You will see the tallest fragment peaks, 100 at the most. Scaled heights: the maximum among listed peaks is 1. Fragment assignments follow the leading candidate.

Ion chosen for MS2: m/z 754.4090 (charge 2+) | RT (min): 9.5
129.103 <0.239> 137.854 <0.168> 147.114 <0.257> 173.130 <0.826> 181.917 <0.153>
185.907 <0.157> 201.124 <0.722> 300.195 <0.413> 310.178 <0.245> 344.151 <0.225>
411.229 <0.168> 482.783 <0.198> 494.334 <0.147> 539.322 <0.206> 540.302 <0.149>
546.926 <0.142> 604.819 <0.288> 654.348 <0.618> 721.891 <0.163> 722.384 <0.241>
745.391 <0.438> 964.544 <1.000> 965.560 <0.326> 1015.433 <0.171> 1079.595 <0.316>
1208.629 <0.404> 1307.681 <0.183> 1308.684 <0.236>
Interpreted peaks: 147.114 = y1 +K; 310.178 = y2 +Y; 411.229 = y3 +T; 539.322 = y4 +K; 964.544 = y8; 482.783 = y8++; 1079.595 = y9 +D; 540.302 = y9++; 1208.629 = y10 +E; 604.819 = y10++; 1307.681 = y11 +V; 654.348 = y11++; 201.124 = b2 +SI; 300.195 = b3 +V; 129.103 = y1-H2O; 173.130 = a2; 745.391 = p-H2O++; 1308.684 = y11 isotope
Putative peptide: SIVEDPEKAKTYK (high)
Modified residues: none
Molecular formula: C67H110N16O23
Calculated monoisotopic mass: 1506.7930 Da
Share of listed intensity explained: 78%
Backbone bonds with an ion: 8 of 12
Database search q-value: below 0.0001
Measured neutral mass: 1506.803 Da

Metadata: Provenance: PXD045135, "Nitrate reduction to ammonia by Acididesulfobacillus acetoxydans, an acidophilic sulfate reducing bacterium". Sample organism: Acididesulfobacillus acetoxydans. Sample details: strain: DSM 29876; material: cells; medium: anoxic basal medium with glycerol and yeast extract; time: mid-exponential phase; treatment: sulfate as electron acceptor (20 mM sulfate). The proteins had been digested by trypsin. Fragmentation: HCD; instrument: Orbitrap Exploris 480.